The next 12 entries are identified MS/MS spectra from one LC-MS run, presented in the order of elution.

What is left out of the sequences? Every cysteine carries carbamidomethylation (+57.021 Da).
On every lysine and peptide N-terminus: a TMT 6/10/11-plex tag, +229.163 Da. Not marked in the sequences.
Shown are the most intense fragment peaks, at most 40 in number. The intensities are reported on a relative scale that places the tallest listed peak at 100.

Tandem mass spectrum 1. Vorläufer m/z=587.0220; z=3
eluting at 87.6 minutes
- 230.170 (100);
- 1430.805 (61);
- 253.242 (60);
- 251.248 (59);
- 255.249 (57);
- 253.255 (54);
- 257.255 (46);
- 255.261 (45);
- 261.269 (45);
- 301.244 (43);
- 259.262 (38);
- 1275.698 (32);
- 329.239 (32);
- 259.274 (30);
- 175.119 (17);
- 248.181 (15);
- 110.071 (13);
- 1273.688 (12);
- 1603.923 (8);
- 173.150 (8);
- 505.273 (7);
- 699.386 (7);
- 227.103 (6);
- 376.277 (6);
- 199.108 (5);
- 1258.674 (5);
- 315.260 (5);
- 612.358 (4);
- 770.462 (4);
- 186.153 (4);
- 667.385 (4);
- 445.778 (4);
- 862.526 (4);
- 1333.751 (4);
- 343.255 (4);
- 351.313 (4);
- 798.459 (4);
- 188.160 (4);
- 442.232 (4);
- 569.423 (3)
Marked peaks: y1+ +R at 175.119 | y5+ at 505.273 | y6+ +K at 862.526 | y11+ at 1333.751 | y11++ at 667.385 | y12+ +P at 1430.805 | b1+ +V at 329.239 | b4+ +PEG at 612.358 | b5+ +S at 699.386 | b6+ +V at 798.459 | a1+ at 301.244 | a6+ at 770.462 | whole tag at 230.170
Ranking:
#1 VPEGSVVKGVSSR (prob. 0.99)

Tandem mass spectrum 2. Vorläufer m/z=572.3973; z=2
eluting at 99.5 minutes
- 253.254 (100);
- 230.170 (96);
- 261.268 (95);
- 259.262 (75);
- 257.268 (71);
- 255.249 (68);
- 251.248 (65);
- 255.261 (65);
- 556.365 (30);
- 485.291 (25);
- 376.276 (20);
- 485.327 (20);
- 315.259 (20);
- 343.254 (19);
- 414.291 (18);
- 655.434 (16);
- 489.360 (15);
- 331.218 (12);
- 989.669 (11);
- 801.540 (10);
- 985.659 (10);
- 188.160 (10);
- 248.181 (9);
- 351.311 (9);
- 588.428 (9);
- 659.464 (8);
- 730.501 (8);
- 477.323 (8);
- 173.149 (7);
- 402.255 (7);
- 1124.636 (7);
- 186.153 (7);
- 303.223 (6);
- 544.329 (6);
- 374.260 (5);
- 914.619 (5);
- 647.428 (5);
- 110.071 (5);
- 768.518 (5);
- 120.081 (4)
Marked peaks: y1+ +K at 376.276 | y2+ +L at 489.360 | y3+ +V at 588.428 | y4+ +A at 659.464 | y5+ +A at 730.501 | y6+ +A at 801.540 | b1+ +L at 343.254 | b2+ +A at 414.291 | b3+ +A at 485.327 | b4+ +A at 556.365 | b5+ +V at 655.434 | b6+ +L at 768.518 | a1+ at 315.259 | whole tag at 230.170
Ranking:
#1 LAAAVLK (prob. 0.99)

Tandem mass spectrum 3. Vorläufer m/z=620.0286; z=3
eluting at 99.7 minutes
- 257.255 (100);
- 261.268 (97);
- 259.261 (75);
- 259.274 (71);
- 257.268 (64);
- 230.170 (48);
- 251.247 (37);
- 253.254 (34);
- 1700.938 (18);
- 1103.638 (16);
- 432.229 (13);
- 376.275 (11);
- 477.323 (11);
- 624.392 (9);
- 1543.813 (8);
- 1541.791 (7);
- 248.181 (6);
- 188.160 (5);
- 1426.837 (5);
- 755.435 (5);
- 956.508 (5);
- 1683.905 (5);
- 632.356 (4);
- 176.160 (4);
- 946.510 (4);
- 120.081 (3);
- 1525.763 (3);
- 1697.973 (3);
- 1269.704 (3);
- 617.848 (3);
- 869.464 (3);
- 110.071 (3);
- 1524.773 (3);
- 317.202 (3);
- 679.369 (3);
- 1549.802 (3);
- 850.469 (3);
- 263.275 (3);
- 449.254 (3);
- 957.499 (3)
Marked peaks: y1+ +K at 376.275 | y2+ +T at 477.323 | y3+ +F at 624.392 | y4+ +M at 755.435 | y5+ +N at 869.464 | y6+ +S at 956.508 | y8+ +KL at 1426.837 | b1+ +S at 317.202 | b2+ +D at 432.229 | b6+ at 1103.638 | b7++ +M at 617.848 | F immonium at 120.081 | whole tag at 230.170
Ranking:
#1 SDKLSNMFTK (prob. 0.90)

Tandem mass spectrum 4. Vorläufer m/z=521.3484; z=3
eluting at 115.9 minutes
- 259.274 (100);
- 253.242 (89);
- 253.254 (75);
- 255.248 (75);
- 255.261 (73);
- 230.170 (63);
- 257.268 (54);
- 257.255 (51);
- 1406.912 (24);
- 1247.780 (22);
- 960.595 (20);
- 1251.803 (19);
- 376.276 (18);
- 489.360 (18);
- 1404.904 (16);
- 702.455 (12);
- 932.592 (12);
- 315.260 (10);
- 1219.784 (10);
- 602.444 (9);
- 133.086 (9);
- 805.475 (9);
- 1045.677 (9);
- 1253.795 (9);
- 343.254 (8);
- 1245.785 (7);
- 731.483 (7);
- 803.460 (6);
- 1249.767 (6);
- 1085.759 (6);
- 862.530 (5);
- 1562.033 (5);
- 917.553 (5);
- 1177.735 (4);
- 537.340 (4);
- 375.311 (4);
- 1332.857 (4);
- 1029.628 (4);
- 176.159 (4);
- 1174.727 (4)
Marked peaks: y1+ +K at 376.276 | y2+ +L at 489.360 | y3+ +I at 602.444 | y4+ +E at 731.483 | y5+ +M at 862.530 | y6+ +K at 1219.784 | b1+ +L at 343.254 | b4+ +KME at 960.595 | b5++ +I at 537.340 | a1+ at 315.260 | precursor+ at 1562.033 | whole tag at 230.170
Ranking:
#1 LKMEILK (prob. 0.90)

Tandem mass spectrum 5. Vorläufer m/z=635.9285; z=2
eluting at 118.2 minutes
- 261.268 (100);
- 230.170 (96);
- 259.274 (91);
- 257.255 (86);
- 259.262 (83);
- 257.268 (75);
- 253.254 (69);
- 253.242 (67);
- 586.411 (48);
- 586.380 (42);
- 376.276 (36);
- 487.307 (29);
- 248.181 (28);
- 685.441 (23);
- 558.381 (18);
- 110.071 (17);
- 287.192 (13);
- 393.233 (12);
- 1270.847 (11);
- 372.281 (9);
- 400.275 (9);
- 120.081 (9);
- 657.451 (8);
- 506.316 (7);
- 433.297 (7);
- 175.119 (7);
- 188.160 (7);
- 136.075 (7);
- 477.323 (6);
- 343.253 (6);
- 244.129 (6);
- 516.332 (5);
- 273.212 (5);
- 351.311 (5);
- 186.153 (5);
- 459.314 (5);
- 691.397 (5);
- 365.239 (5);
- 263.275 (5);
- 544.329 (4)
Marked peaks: y1+ +K at 376.276 | y3+ +PI at 586.411 | b1+ +G at 287.192 | b2+ +L at 400.275 | b3+ +S at 487.307 | b4+ +V at 586.380 | b5+ +V at 685.441 | a2+ at 372.281 | a3+ at 459.314 | a4+ at 558.381 | a5+ at 657.451 | precursor+ at 1270.847 | whole tag at 230.170
Ranking:
#1 GLSVVPIK (prob. 0.99)

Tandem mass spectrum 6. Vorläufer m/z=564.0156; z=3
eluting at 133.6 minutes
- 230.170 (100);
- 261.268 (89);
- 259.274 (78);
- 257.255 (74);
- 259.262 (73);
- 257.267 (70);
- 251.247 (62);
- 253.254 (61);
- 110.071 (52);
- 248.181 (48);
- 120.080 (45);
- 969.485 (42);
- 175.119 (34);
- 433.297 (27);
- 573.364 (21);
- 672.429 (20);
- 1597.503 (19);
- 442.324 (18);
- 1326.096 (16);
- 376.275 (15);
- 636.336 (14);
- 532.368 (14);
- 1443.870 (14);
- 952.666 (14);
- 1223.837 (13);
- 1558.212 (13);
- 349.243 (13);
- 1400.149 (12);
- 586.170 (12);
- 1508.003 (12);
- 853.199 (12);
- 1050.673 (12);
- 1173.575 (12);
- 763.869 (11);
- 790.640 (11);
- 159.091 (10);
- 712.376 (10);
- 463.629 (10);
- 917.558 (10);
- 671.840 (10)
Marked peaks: y1+ +K at 376.275 | y2+ +G at 433.297 | y3+ +V at 532.368 | y8+ at 917.558 | b2+ +VI at 442.324 | b3+ +M at 573.364 | b4+ +V at 672.429 | whole tag at 230.170
Ranking:
#1 VIMVTGGTGLVGK (prob. 0.90)

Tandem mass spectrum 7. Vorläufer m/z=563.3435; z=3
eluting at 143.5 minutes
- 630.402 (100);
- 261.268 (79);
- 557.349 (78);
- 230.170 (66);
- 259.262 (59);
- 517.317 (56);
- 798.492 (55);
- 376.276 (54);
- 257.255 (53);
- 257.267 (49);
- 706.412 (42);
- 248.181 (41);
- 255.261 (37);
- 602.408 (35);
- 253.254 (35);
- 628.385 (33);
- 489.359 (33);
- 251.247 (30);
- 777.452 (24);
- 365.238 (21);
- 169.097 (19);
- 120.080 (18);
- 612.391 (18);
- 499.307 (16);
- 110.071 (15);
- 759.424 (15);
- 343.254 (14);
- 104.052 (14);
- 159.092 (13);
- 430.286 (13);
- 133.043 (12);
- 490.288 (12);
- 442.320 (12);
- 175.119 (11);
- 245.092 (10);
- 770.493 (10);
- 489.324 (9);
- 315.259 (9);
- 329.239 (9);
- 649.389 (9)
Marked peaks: y1+ +K at 376.276 | y2+ +I at 489.359 | y3+ +C at 649.389 | y4+ +G at 706.412 | y5+ +A at 777.452 | b1+ +I at 343.254 | b2+ +S at 430.286 | b3+ +S at 517.317 | b4+ +I at 630.402 | b6+ +PA at 798.492 | b3-H2O+ at 499.307 | b4-H2O+ at 612.391 | a1+ at 315.259 | a3+ at 489.324 | a4+ at 602.408 | a6+ at 770.493 | internal PA at 169.097 | C(cam) immonium at 133.043 | whole tag at 230.170
Ranking:
#1 ISSIPALAGCIK (prob. 0.99)

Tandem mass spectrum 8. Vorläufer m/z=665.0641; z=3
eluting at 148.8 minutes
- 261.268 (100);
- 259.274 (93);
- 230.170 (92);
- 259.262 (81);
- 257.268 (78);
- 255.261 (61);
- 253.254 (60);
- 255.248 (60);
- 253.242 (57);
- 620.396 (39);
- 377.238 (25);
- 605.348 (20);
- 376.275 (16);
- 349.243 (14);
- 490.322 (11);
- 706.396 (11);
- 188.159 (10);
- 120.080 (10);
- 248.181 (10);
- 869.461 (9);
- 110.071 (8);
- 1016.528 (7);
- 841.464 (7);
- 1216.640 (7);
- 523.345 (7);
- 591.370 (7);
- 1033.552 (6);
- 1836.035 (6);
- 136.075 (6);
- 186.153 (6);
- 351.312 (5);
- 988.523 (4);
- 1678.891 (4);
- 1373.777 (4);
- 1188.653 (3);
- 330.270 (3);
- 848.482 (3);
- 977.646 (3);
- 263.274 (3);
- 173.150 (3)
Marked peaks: y1+ +K at 376.275 | y2+ +F at 523.345 | y3+ +P at 620.396 | y4+ +K at 977.646 | b1+ +F at 377.238 | b2+ +I at 490.322 | b3+ +D at 605.348 | b4+ +T at 706.396 | b5+ +Y at 869.461 | b6+ +F at 1016.528 | b7+ +K at 1373.777 | a1+ at 349.243 | a5+ at 841.464 | F immonium at 120.080 | Y immonium at 136.075 | whole tag at 230.170
Ranking:
#1 FIDTYFKPFK (prob. 0.99)

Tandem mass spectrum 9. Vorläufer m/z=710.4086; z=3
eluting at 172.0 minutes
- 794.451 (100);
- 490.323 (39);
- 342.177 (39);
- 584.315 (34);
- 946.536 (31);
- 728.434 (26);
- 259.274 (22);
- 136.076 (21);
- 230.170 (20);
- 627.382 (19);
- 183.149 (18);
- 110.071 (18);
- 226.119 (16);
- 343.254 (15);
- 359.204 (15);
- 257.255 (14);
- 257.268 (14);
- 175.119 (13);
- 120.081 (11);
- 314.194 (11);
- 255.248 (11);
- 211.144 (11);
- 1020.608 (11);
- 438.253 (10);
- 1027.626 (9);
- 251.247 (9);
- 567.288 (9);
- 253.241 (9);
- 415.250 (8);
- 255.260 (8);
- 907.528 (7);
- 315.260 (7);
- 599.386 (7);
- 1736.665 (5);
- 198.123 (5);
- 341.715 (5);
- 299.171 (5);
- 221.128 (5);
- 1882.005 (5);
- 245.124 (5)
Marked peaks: y1+ +R at 175.119 | y3+ +PS at 359.204 | y5+ +PQ at 584.315 | y7+ +PL at 794.451 | y8+ +I at 907.528 | b1+ +I at 343.254 | b2+ +F at 490.323 | b3+ +H at 627.382 | b3++ at 314.194 | b4+ +T at 728.434 | b5++ +F at 438.253 | b6+ +A at 946.536 | y2-NH3+ at 245.124 | y3-NH3+ at 342.177 | y5-NH3+ at 567.288 | a1+ at 315.260 | a3+ at 599.386 | internal IP-CO at 183.149 | internal PQ-CO at 198.123 | internal IP at 211.144 | internal PQ at 226.119 | H immonium at 110.071 | F immonium at 120.081 | Y immonium at 136.076 | whole tag at 230.170
Ranking:
#1 IFHTFAYLIPLPQPSR (prob. 0.99)

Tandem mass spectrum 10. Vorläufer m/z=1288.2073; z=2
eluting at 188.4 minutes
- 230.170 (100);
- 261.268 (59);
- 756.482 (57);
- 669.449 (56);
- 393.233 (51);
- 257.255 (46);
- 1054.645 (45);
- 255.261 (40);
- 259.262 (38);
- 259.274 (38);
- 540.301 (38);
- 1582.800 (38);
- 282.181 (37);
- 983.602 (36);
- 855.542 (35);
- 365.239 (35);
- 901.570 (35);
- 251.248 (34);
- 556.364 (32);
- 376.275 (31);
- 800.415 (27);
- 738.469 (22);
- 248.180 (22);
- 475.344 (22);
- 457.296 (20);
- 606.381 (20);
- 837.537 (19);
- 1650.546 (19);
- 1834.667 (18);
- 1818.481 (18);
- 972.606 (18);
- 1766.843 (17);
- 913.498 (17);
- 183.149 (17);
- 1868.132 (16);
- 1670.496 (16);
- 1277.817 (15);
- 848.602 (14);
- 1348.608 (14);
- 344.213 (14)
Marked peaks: y1+ +K at 376.275 | y2+ +V at 475.344 | y3+ +M at 606.381 | y6+ +PVV at 901.570 | y7+ +A at 972.606 | b1+ +Y at 393.233 | b2+ +F at 540.301 | b4+ +PY at 800.415 | b5+ +L at 913.498 | a1+ at 365.239 | internal LAP at 282.181 | whole tag at 230.170
Ranking:
#1 YFPYLNQDGYLAPVVMVK (prob. 0.99)

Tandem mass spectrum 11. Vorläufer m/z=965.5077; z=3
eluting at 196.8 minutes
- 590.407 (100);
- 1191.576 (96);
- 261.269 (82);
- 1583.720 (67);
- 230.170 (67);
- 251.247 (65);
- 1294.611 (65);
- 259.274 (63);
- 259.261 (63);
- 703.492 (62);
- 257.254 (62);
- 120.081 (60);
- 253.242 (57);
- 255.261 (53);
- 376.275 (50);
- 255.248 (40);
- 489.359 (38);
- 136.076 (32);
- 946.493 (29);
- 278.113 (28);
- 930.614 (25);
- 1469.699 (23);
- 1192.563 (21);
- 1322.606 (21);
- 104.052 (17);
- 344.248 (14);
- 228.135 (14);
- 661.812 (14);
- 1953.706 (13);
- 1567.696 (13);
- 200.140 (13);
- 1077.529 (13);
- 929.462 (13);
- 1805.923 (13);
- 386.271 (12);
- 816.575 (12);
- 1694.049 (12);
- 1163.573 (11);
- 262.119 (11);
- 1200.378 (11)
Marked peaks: y1+ +K at 376.275 | y2+ +L at 489.359 | y3+ +T at 590.407 | y4+ +I at 703.492 | y5+ +L at 816.575 | y6+ +N at 930.614 | b1+ +R at 386.271 | b7+ at 946.493 | b8+ +M at 1077.529 | b9+ +N at 1191.576 | b10+ +M at 1322.606 | b10++ at 661.812 | b12+ +FN at 1583.720 | b7-NH3+ at 929.462 | a9+ at 1163.573 | internal NL-CO at 200.140 | internal NL at 228.135 | internal FN at 262.119 | internal YN at 278.113 | M immonium at 104.052 | F immonium at 120.081 | Y immonium at 136.076 | whole tag at 230.170
Ranking:
#1 RPYGGGEMNMFNFAYNLITLK (prob. 0.99)

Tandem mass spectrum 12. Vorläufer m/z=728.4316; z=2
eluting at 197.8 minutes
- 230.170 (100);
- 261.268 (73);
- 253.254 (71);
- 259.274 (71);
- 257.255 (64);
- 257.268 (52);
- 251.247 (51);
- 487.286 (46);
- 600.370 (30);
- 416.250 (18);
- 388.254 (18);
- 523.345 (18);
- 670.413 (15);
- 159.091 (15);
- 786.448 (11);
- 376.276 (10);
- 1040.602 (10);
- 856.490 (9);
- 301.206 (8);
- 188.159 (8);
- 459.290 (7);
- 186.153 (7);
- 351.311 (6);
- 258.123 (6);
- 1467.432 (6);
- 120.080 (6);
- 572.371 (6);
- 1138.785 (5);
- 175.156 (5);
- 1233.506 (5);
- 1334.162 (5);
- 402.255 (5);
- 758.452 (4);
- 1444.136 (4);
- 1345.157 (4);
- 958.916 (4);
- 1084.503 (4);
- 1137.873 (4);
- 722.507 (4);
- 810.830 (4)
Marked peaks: y1+ +K at 376.276 | y2+ +F at 523.345 | y3+ +F at 670.413 | y4+ +W at 856.490 | y6+ +AL at 1040.602 | b1+ +W at 416.250 | b2+ +A at 487.286 | b3+ +L at 600.370 | b4+ +W at 786.448 | a1+ at 388.254 | a2+ at 459.290 | a3+ at 572.371 | a4+ at 758.452 | F immonium at 120.080 | W immonium at 159.091 | whole tag at 230.170
Ranking:
#1 WALWFFK (prob. 0.99)

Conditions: This sample is of Mytilus galloprovincialis origin. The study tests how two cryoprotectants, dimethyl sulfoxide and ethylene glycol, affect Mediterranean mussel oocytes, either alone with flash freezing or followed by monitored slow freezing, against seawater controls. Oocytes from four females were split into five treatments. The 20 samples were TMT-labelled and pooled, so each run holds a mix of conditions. Sample details: material: oocytes; multiplexed conditions: seawater control, DMSO 1.5 M, ethylene glycol 1.5 M, each cryoprotectant with flash freezing or monitored slow freezing; fraction: 8. The protease here was trypsin. What were the spectra measured on? LTQ Orbitrap Elite.